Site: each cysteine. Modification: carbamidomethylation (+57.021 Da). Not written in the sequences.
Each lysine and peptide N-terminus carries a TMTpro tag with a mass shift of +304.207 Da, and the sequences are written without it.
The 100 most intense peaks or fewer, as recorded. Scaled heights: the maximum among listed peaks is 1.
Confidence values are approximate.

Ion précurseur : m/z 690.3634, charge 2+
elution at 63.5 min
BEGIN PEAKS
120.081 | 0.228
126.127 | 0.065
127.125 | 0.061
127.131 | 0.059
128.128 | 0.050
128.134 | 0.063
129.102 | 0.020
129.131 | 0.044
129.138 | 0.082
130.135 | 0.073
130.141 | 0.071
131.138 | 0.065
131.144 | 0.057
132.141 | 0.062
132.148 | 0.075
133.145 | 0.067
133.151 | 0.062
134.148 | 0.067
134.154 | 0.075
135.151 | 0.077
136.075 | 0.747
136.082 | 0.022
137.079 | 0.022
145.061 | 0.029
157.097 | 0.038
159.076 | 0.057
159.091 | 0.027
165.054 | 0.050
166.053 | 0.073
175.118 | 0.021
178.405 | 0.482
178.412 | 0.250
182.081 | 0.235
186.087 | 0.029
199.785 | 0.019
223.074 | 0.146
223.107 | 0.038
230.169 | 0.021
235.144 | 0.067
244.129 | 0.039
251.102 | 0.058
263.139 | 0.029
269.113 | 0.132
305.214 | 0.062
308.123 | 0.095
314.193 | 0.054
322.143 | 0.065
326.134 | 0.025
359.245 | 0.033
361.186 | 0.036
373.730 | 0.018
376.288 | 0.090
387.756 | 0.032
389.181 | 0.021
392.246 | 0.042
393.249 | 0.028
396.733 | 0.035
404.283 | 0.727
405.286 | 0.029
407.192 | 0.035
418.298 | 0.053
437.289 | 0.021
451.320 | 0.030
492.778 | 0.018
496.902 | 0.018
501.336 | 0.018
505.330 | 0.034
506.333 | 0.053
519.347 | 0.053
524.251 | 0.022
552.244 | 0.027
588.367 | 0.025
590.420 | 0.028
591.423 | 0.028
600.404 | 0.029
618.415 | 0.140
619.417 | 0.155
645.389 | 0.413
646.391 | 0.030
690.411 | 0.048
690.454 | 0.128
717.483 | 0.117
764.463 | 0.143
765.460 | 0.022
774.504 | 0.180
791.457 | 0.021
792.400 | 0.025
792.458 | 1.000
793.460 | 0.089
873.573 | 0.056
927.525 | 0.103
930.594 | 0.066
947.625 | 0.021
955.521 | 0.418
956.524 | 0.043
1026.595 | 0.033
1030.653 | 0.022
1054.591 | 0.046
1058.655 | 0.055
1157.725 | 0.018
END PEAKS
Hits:
- VPSGFYVGSY, 0.99
PTMs: only the fixed ones; Matched intensity: 68%; Cleavages seen: 9 of 9; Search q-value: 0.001; Source protein: Elongation factor Ts, mitochondrial (TSFM, P43897); Protein positions: 207-216; Organism: Homo sapiens; Measured neutral mass: 1378.712 Da; Peptide ends: one end was not made by the enzyme; Order taken from the database: none
Matched peaks:
182.081: y1
269.113: y2
326.134: y3
404.283: b1
501.336: b2
588.367: b3
645.389: b4
792.458: b5
955.521: b6
1054.591: b7
251.102: y2-H2O
308.123: y3-H2O
407.192: y4-H2O
376.288: a1
764.463: a5
927.525: a6
1026.595: a7
129.102: int VG-CO
145.061: int SG
157.097: int VG
235.144: int YV-CO
244.129: int VGS
263.139: int YV
389.181: int PSGF
552.244: int PSGFY
120.081: immonium F
136.075: immonium Y
305.214: cleaved tag
126.127: tag reporter
127.125: tag reporter
127.131: tag reporter
128.128: tag reporter
128.134: tag reporter
129.131: tag reporter
129.138: tag reporter
130.135: tag reporter
130.141: tag reporter
131.138: tag reporter
131.144: tag reporter
132.141: tag reporter
132.148: tag reporter
133.145: tag reporter
133.151: tag reporter
134.148: tag reporter
134.154: tag reporter
135.151: tag reporter
137.079: immonium Y iso1
405.286: b1 iso1
646.391: b4 iso1
765.460: a5 iso1
793.460: b5 iso1
956.524: b6 iso1

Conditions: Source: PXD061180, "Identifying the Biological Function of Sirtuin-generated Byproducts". Biological source: Homo sapiens. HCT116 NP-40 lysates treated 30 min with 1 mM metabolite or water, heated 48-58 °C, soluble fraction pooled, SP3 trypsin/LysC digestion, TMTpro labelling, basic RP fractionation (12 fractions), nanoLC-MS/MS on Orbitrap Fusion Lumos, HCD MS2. Sample conditions: strain: HCT116; material: cell lysate; extract: soluble fraction after 48-58 °C heat gradient; multiplexed treatments: water control, O-acetyl-ADP-ribose, ADP-ribose, nicotinamide, NAD, AMP (1 mM each). The proteins were cleaved with trypsin. Mass spectrometer: Orbitrap Fusion Lumos. Fragmentation method: HCD.